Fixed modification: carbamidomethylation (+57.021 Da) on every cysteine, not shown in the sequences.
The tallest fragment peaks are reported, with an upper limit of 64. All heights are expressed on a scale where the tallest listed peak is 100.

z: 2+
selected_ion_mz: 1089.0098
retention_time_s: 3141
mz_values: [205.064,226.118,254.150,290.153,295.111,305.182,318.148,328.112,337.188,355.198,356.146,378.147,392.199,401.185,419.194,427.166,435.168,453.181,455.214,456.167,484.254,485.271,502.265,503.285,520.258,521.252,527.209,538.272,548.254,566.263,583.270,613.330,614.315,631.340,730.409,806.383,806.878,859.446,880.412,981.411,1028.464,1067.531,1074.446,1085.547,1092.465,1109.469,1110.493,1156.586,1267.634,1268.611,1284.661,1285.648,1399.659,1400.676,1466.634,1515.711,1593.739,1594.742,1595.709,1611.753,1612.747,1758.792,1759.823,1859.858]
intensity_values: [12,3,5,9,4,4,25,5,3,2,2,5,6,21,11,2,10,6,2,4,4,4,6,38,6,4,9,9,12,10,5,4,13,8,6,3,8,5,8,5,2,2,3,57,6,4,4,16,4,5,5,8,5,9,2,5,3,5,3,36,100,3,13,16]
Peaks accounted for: 1085.547 = y10+ | 503.285 = y5+ | 1611.753 = y15+ | 318.148 = b3+ | 401.185 = b4-H2O+ | 1156.586 = y11+ | 1859.858 = y17+ | 614.315 = y6-NH3+ | 205.064 = b2+ | 548.254 = b5-H2O+ | 419.194 = b4+ | 566.263 = b5+ | 290.153 = a3+ | 538.272 = a5+ | 527.209 = internal PDDQA | 631.340 = y6+ | 1092.465 = b10+ | 730.409 = y7+ | 502.265 = b5-CH4SO+ | 254.150 = b3-CH4SO+ | 859.446 = y8+ | 1594.742 = y15-NH3+ | 583.270 = internal PEEVQ | 328.112 = internal PDD | 1399.659 = y13+ | 1284.661 = y12+ | 613.330 = y6-H2O+ | 1267.634 = y12-NH3+ | 305.182 = y3+ | 485.271 = y5-H2O+ | 806.383 = y15++ | 1593.739 = y15-H2O+ | 1074.446 = b10-H2O+ | 226.118 = internal QP | 1758.792 = y16+ | 356.146 = internal PEE | 455.214 = internal PEEV | 1067.531 = y10-H2O+ | 355.198 = b4-CH4SO+ | 1028.464 = b10-CH4SO+
ID: M(ox)GITFPDDQAPEEVQPTSAK (very strong)
Modifications: oxidation on M1
Formula: C93H145N23O35S
Protein: Uncharacterized protein (SMACR_00141, A0A8S8ZJ23)
Protein positions: 16-35

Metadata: The specimen is from Sordaria macrospora. Sample conditions: strain: R19027 (wild type); genotype: wild type; genome: PRJNA391581; material: mycelium; time: 7 days; medium: BMM liquid medium; method: trypsin digestion, pH 8. Protein cleavage by trypsin.